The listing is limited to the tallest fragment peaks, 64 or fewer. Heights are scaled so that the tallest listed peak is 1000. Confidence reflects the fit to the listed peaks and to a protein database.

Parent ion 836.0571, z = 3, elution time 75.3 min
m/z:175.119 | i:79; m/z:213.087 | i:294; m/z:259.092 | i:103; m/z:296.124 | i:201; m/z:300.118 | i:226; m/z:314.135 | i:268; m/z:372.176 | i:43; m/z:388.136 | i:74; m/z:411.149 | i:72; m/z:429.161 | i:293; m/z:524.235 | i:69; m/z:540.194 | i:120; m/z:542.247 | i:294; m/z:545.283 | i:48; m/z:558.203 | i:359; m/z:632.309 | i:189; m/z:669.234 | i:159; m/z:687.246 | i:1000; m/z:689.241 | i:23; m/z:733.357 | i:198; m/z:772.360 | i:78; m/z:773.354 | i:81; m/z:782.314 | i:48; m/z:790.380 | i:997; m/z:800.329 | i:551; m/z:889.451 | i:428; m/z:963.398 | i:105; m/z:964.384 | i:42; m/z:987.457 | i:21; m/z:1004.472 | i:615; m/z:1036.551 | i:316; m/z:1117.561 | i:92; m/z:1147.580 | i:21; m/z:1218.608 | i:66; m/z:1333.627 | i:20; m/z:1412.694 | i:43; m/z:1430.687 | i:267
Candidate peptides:
1. [Delta:H(2)C(2)]-SGEEEELYLPDTIDVGTSNQQR	90%
Modified residues: an acetaldehyde adduct on the N-terminus
Theoretical neutral mass: 2505.1507 Da
Precursor mass error: -0.5 ppm
Intensity explained: 93%
Bonds covered: 17 of 21
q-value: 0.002
Protein: Ras-related protein RABG3f (RABG3F, Q9LS94)
Position in protein: 179-200
Observed mass: 2505.149 Da
Ions assigned: 175.12 = y1, 213.09 = internal-PD, 259.09 = internal-EE, 296.12 = internal-PDT-H2O, 300.12 = b3, 314.14 = internal-PDT, 372.18 = internal-EEL, 388.14 = internal-EEE, 411.15 = b4-H2O, 429.16 = b4, 540.19 = b5-H2O, 542.25 = internal-PDTID, 545.28 = y4, 558.20 = b5, 632.31 = y5, 669.23 = b6-H2O, 687.25 = b6, 733.36 = y6, 773.35 = y7-NH3, 782.31 = b7-H2O, 790.38 = y7, 800.33 = b7, 889.45 = y8, 963.40 = b8, 987.46 = y9-NH3, 1004.47 = y9, 1117.56 = y10, 1218.61 = y11, 1333.63 = y12, 1430.69 = y13

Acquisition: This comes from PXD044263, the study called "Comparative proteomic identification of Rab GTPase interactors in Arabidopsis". Sampled organism(s): Arabidopsis thaliana. The sample: strain: Col-0; material: roots; treatment: naphthyl acetic acid; dose: 5 µM; time: 3 days after treatment (17 days growth); medium: 0.3x Murashige and Skoog, 1% sucrose, liquid; extract: anti-GFP co-immunoprecipitation of crosslinked microsomes. Digestion was done with trypsin. Data were collected on Q Exactive.